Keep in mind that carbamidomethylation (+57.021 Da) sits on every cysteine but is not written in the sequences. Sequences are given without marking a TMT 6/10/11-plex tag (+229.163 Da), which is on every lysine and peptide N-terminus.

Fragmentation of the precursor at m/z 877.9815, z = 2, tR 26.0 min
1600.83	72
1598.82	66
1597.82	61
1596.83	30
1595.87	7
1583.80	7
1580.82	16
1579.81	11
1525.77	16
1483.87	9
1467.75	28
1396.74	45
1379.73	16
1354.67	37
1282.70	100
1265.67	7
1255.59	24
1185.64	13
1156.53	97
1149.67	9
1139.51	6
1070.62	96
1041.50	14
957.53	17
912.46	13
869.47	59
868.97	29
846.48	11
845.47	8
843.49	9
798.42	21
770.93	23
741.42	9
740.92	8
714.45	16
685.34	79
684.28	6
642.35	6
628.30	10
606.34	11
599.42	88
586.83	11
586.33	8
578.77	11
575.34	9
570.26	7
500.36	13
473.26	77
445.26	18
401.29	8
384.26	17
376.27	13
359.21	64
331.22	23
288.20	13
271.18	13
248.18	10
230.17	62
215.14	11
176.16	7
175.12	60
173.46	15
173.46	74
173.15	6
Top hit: ENPDLNEDVVLIR (99%)
Modified residues: only the fixed ones; Formula: C73[13C]4H128N19[15N]O26; Error: +4.1 ppm; Matched intensity: 68%; Protein match: Dynein axonemal heavy chain 6 (DNAH6, Q9C0G6); Residues: 1662-1674; Organism: Homo sapiens; Residues whose order the peaks leave open: none
Peaks accounted for: 175.12 y1 | 230.17 cleaved tag | 271.18 y2-NH3 | 288.20 y2 | 331.22 a1 | 359.21 b1 | 384.26 y3-NH3 | 401.29 y3 | 445.26 a2 | 473.26 b2 | 500.36 y4 | 599.42 y5 | 684.28 internal PDLNED | 685.34 b4 | 714.45 y6 | 798.42 b5 | 843.49 y7 | 868.97 parent-H2O++ | 869.47 parent-NH3++ | 912.46 b6 | 957.53 y8 | 1041.50 b7 | 1070.62 y9 | 1139.51 b8-NH3 | 1156.53 b8 | 1185.64 y10 | 1255.59 b9 | 1265.67 y11-NH3 | 1282.70 y11 | 1354.67 b10 | 1379.73 y12-NH3 | 1396.74 y12 | 1467.75 b11

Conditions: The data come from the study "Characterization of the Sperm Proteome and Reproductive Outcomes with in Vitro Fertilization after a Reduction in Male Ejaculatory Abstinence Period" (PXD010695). The sample material stems from Homo sapiens. Sample conditions: material: sperm from semen; clinical group: normal. Proteolysis: trypsin. Instrument and fragmentation method: Orbitrap Fusion, HCD.